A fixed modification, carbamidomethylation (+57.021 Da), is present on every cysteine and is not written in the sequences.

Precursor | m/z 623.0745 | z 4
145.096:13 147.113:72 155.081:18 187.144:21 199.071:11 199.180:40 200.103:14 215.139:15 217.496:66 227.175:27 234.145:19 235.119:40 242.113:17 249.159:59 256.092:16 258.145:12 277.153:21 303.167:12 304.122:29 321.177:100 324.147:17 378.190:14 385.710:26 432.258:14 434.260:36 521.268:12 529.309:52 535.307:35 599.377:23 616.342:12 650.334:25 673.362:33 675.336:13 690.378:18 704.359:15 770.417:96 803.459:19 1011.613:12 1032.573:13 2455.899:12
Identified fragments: 770.42 [y8], 529.31 [y5], 235.12 [b2], 673.36 [y7], 385.71 [y8²⁺], 242.11 [PGS internal], 432.26 [y4], 675.34 [b13²⁺], 616.34 [y6], 258.15 [SLG internal], 521.27 [b10²⁺]
Putative peptide: HPGAHQVSNLHGNVVTAPGSPSLGR
Confidence: very likely, 90%
Lower-ranked matches: -
Modified residues: none; Elemental formula: C106H169N37O33; Theoretical neutral mass: 2488.2684 Da; Bond coverage: 8 of 24; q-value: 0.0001; Source protein: Tensin-1 (TNS1, Q9GLM4); Position in protein: 1397-1421

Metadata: Origin (species): Bos taurus. Sample details: material: anterior pituitary; treatment: high plane of nutrition; time: 21 weeks of age. Proteins were subjected to digestion with trypsin. Spectra were recorded on Q Exactive HF using HCD fragmentation.